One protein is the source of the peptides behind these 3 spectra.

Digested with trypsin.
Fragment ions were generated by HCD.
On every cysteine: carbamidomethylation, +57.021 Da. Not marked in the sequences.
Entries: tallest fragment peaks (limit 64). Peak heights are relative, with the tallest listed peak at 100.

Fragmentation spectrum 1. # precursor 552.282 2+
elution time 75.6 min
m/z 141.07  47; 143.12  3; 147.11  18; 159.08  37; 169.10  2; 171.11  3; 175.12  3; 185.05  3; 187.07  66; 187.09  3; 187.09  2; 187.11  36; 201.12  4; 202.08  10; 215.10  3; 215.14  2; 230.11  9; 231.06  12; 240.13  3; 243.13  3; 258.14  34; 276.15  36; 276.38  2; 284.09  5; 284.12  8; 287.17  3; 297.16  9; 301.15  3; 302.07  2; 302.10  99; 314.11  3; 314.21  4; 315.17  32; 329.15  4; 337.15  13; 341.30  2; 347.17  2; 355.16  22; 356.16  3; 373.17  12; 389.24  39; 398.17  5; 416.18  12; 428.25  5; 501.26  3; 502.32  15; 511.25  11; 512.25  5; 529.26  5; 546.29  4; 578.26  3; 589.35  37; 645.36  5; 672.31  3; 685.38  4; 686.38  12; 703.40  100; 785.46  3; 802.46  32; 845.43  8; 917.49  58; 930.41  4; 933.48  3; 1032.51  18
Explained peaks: y1+ (147.11), y2+ (276.15), y3+ (389.24), y4+ (502.32), y5+ (589.35), y6+ (703.40), y7+ (802.46), y8+ (917.49), y9+ (1032.51), b2+ (187.07), b3+ (302.10), y2-H2O+ (258.14), y6-H2O+ (685.38), y6-NH3+ (686.38), b3-H2O+ (284.09), a2+ (159.08), internal DV-CO (187.11), internal SL (201.12), internal NS (202.08), internal DV (215.10), internal IE-CO (215.14), internal DD (231.06), internal IE (243.13), internal NSL-H2O (297.16), internal SLI (314.21), internal NSL (315.17), internal DVN (329.15), internal DVNS (416.18), internal NSLI (428.25)
Best candidate: ADDVNSLIEK - very high

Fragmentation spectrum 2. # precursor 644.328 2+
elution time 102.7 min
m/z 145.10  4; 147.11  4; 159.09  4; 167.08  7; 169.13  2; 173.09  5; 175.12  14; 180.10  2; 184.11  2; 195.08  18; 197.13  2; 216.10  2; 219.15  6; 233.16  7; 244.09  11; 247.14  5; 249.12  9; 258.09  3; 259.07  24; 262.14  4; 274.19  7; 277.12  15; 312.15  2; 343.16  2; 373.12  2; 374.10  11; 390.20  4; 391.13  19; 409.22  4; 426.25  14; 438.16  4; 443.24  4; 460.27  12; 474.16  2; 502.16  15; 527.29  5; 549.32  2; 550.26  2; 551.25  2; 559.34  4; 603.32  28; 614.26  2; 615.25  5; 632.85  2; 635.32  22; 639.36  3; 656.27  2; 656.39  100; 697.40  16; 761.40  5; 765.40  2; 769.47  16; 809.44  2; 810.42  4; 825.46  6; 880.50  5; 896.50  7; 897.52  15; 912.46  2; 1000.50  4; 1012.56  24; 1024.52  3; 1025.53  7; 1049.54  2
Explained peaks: y1+ (175.12), y2+ (274.19), y3+ (460.27), y4+ (559.34), y5+ (656.39), y6+ (769.47), y7+ (897.52), y8+ (1012.56), b3+ (391.13), y3-NH3+ (443.24), y5-NH3+ (639.36), y7-NH3+ (880.50), b2-H2O+ (258.09), b2-NH3+ (259.07), b3-H2O+ (373.12), b3-NH3+ (374.10), b4-NH3+ (502.16), b5-H2O+ (614.26), b9-CH4SO+ (1049.54), parent-H2O++ (635.32), internal PV-CO (169.13), internal PV (197.13), internal DQ-CO (216.10), internal DQ (244.09), W immonium (159.09)
Best candidate: QM[Oxidation]DQLPVWVR - very high

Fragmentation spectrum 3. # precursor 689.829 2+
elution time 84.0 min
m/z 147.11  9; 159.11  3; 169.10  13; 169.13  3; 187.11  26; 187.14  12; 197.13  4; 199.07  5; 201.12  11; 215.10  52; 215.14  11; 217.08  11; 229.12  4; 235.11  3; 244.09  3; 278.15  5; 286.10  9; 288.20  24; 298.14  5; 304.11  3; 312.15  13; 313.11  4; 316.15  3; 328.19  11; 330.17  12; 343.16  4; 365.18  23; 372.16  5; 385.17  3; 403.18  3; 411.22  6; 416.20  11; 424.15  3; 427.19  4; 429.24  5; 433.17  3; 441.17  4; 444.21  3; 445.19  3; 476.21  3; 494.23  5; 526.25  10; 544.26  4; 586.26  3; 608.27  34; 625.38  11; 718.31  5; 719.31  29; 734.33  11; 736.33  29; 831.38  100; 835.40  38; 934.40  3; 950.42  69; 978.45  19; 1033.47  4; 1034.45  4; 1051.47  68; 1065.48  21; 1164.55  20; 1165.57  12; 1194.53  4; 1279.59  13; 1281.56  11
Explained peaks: y1+ (147.11), y2+ (278.15), y3+ (365.18), y4+ (494.23), y5+ (608.27), y6+ (736.33), y7+ (835.40), y8+ (950.42), y9+ (1051.47), y10+ (1164.55), y11+ (1279.59), b2+ (215.10), b3+ (328.19), b4+ (429.24), b5+ (544.26), y4-H2O+ (476.21), y6-H2O+ (718.31), y6-NH3+ (719.31), y9-H2O+ (1033.47), y9-NH3+ (1034.45), b4-H2O+ (411.22), b5-H2O+ (526.25), a2+ (187.11), internal LT-CO (187.14), internal LT-H2O (197.13), internal TD-H2O (199.07), internal DL-CO (201.12), internal LT (215.14), internal TD (217.08), internal DL (229.12), internal NE (244.09), internal TDV-H2O (298.14), internal DLT-H2O (312.15), internal TDV (316.15), internal DLT (330.17), internal DVQ (343.16), internal TDVQ (444.21), internal DLTD (445.19)
Best candidate: VDLTDVQNESMK - very high

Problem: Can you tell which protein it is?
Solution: Porin (B9G79_08655, A0A1Z3N835, Bdellovibrio bacteriovorus).

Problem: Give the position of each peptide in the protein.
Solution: QMDQLPVWVR (87-96), VDLTDVQNESMK (259-270), ADDVNSLIEK (278-287).

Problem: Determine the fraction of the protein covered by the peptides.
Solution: The coverage comes to 32 of 327 residues, or 10%.